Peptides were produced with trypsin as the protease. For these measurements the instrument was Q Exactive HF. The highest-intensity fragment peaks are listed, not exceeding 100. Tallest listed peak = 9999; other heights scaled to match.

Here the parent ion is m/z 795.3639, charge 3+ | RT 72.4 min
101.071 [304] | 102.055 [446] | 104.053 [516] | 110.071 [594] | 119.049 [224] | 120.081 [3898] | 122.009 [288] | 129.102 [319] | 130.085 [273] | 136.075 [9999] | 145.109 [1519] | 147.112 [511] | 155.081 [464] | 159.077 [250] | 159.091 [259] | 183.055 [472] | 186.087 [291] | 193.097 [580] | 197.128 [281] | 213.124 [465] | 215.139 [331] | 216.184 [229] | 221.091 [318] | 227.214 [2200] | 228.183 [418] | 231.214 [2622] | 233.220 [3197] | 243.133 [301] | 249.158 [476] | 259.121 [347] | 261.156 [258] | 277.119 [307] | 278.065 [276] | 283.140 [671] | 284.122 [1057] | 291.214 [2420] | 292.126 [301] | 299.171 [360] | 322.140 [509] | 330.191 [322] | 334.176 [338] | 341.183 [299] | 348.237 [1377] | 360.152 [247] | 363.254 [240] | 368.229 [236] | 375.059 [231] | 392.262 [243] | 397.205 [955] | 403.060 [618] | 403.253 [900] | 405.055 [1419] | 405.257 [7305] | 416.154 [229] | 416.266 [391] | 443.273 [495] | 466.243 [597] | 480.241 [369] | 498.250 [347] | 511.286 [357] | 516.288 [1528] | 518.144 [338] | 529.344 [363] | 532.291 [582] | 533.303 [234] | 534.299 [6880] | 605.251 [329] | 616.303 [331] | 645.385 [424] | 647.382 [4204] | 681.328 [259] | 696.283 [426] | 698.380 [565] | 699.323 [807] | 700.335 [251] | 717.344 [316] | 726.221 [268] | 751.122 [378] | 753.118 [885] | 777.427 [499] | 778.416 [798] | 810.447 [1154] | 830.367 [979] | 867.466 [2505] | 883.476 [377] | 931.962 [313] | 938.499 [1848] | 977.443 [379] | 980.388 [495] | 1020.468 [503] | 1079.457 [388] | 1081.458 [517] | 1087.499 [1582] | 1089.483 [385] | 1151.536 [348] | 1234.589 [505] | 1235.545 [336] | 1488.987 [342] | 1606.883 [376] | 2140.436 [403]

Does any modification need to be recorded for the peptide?
Yes, report methylthio (MMTS) blocking on C13 and an iTRAQ 4-plex tag on K21.

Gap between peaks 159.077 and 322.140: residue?
The residue mass of tyrosine (Y) is 163.063, which matches the gap of 163.063.

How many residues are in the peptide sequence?
21 residues.

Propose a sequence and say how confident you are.
SAYPGQITSNMFC[Methylthio]AGYLEGGK[iTRAQ4plex]
ID confidence: near certain, 99%

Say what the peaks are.
291.214 -> y1, 348.237 -> y2, 405.257 -> y3, 534.299 -> y4, 647.382 -> y5, 810.447 -> y6, 867.466 -> y7, 938.499 -> y8, 1087.499 -> y9, 159.077 -> b2, 322.140 -> b3, 717.344 -> b7, 516.288 -> y4-H2O, 700.335 -> b7-NH3, 155.081 -> internal-PG, 186.087 -> internal-GQ, 193.097 -> internal-GY-CO, 197.128 -> internal-IT-H2O, 215.139 -> internal-IT, 221.091 -> internal-GY, 243.133 -> internal-LE, 278.065 -> internal-C[Methylthio]AG, 283.140 -> internal-PGQ, 292.126 -> internal-AGY, 299.171 -> internal-GQI, 334.176 -> internal-GYL, 101.071 -> Q immonium, 102.055 -> E immonium, 104.053 -> M immonium, 120.081 -> F immonium, 136.075 -> Y immonium, 145.109 -> whole tag